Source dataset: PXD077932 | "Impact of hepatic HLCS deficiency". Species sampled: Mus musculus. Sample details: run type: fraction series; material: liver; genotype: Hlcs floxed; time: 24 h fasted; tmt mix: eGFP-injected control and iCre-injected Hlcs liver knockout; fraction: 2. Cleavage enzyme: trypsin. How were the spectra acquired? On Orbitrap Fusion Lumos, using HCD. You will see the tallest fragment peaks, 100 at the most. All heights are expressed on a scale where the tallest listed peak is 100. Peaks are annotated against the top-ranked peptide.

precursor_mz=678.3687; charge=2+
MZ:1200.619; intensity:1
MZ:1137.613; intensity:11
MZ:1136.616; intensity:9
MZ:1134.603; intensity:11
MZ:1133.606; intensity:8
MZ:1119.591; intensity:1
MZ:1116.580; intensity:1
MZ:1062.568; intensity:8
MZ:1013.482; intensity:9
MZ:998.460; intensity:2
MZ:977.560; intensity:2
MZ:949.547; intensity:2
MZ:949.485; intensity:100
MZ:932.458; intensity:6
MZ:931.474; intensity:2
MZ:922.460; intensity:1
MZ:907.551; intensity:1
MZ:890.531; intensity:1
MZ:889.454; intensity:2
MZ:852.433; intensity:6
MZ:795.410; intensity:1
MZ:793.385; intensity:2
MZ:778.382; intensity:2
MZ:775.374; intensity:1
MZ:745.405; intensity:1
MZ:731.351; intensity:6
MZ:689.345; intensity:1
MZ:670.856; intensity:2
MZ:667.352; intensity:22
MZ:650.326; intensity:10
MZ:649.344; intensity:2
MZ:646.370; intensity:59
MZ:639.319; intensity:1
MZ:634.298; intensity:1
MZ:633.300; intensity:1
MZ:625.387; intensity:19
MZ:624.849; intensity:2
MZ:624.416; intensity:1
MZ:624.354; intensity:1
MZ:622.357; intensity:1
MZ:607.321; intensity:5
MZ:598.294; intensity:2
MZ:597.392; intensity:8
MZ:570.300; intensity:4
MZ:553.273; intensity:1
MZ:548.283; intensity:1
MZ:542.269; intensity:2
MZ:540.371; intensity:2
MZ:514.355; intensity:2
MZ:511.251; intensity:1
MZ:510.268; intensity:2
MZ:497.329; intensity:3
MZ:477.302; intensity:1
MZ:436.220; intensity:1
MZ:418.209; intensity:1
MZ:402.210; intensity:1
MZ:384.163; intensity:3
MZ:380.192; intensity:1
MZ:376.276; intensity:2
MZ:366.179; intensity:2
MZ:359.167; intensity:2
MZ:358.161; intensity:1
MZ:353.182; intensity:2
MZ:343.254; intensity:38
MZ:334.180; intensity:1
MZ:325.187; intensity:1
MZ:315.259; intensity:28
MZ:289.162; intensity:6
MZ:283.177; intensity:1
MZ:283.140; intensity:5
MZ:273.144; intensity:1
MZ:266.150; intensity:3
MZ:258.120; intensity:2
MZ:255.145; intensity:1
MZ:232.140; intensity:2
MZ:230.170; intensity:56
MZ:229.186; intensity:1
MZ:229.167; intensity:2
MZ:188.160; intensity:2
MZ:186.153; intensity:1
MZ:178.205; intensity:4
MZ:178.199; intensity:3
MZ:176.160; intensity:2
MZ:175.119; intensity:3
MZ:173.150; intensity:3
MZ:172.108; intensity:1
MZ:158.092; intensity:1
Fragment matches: 175.119 is y1 +R, 232.140 is y2 +G, 634.298 is y6, 731.351 is y7 +P, 366.179 is y7 2+, 1013.482 is y10 +PGQ, 343.254 is b1 +(tmt)-L, 497.329 is b3 +PG, 625.387 is b4 +Q, 890.531 is b7 +PPA, 977.560 is b8 +S, 158.092 is y1-NH3, 402.210 is y4-CH4SO, 570.300 is y6-CH4SO, 667.352 is y7-CH4SO, 334.180 is y7-CH4SO 2+, 795.410 is y8-CH4SO, 852.433 is y9-CH4SO, 949.485 is y10-CH4SO, 315.259 is a1, 597.392 is a4, 646.370 is parent-CH4SO 2+, 266.150 is internal PPA, 283.140 is internal PGQ, 353.182 is internal PPAS, 380.192 is internal PGQP, 548.283 is internal PGQPPA, 230.170 is intact tag
Best hit: (tmt)-LPGQPPASM(ox)GR
Match confidence: very strong
PTMs: a TMT 6/10/11-plex tag on the N-terminus and oxidation on M9; Monoisotopic mass: 1354.7230 Da; Precursor error: -0.1 ppm; Intensity explained: 71%; Backbone bonds with an ion: 8 of 10; From protein: Rab GDP dissociation inhibitor beta (Gdi2, Q61598); Protein's organism: Mus musculus; Observed mass: 1354.723 Da